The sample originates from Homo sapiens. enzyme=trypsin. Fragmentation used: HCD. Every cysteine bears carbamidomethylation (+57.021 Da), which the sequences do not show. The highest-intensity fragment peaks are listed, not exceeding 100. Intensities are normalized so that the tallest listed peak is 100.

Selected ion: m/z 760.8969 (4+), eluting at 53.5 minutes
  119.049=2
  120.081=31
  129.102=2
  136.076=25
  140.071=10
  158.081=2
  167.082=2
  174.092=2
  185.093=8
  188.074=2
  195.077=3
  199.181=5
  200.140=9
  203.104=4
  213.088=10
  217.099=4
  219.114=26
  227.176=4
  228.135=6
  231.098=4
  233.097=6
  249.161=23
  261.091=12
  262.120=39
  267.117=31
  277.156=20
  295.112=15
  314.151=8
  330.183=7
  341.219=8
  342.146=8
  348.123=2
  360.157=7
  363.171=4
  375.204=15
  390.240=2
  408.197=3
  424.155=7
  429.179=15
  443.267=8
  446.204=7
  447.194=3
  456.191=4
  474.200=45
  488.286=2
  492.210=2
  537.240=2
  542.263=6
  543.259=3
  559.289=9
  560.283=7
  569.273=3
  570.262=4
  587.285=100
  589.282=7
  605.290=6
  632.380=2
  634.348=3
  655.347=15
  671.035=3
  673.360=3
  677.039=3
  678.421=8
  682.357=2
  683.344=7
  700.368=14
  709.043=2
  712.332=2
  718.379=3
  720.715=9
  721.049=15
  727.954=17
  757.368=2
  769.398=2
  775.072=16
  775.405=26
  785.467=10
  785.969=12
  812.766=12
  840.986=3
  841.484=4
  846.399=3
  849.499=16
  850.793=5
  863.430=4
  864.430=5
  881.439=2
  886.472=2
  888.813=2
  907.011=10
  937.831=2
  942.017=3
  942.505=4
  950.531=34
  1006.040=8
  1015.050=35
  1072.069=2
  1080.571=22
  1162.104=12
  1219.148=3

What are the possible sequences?
ETFNLLYMESDQDVGIQLRRPLFQK (prob. 99%)

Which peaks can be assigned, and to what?
- y5, 632.38
- y11^2+, 678.42
- y12^2+, 727.95
- y13^2+, 785.47
- y14^2+, 849.50
- y15^2+, 907.01
- y16^2+, 950.53
- y17^2+, 1015.05
- y17^3+, 677.04
- y18^2+, 1080.57
- y18^3+, 720.72
- y19^2+, 1162.10
- y19^3+, 775.07
- y20^3+, 812.77
- b2, 231.10
- b4, 492.21
- b5, 605.29
- b6, 718.38
- b7, 881.44
- y1-H2O, 129.10
- y14-NH3^2+, 840.99
- y16-NH3^2+, 942.02
- y17-H2O^2+, 1006.04
- y18-NH3^2+, 1072.07
- b2-H2O, 213.09
- b3-H2O, 360.16
- b4-H2O, 474.20
- b5-H2O, 587.29
- b6-H2O, 700.37
- b7-H2O, 863.43
- a2, 203.10
- internal LL-CO, 199.18
- internal NL-CO, 200.14
- internal LL, 227.18
- internal NL, 228.14
- internal ME-CO, 233.10
- internal LY-CO, 249.16
- internal ME, 261.09
- internal FN, 262.12
- internal YM-CO, 267.12
- internal LY, 277.16
- internal YM, 295.11
- internal NLL, 341.22
- internal MES, 348.12
- internal TFN, 363.17
- internal FNL, 375.20
- internal LLY, 390.24
- internal LYM, 408.20
- internal YME, 424.16
- internal FNLL, 488.29
- internal LYME, 537.24
- immonium F, 120.08
- immonium Y, 136.08
- y18^3+ M+1, 721.05
- y19^3+ M+1, 775.41
- y13^2+ M+1, 785.97
- y14-NH3^2+ M+1, 841.48

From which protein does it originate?
Ephrin type-A receptor 1 (EPHA1, P21709), residues 120 to 144.

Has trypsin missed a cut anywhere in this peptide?
1, located after R19.